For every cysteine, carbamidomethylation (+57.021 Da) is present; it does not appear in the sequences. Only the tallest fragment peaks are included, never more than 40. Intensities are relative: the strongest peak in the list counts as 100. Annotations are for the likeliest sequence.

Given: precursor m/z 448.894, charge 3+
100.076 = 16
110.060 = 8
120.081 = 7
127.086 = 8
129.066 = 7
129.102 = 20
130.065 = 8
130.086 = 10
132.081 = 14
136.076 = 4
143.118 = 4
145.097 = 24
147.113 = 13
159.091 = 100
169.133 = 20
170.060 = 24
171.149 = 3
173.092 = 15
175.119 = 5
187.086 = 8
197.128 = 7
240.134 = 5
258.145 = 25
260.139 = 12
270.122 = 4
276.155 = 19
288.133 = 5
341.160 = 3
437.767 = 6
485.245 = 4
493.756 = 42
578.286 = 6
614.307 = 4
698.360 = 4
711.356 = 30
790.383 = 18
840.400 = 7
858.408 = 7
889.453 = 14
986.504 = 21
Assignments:
159.091  imm. W
493.756  y8^2
711.356  int. PVWRGD
258.145  y2-H2O
145.097  a2
986.504  y8
169.133  int. PV-CO
129.102  y1-H2O
276.155  y2
790.383  y6
173.092  b2
889.453  y7
147.113  y1
260.139  int. TW-CO
130.086  y1-NH3
187.086  y3-H2O^2
197.128  int. PV
578.286  y9-NH3^2
288.133  int. TW
270.122  int. TW-H2O
485.245  y8-NH3^2
341.160  b3-H2O
Putative peptide: ATWPVWRGDEK
Estimated probability: 0.99
PTMs: none
Theoretical neutral mass: 1343.6622 Da
Explained intensity: 75%
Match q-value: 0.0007
Protein's organism: Mus musculus
Measured neutral mass: 1343.660 Da
Stretches of unproven order: A1-T2, W6-D9

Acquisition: The sample was taken from Mus musculus. Proteins were cut into peptides with trypsin. The peptides were measured on Q Exactive.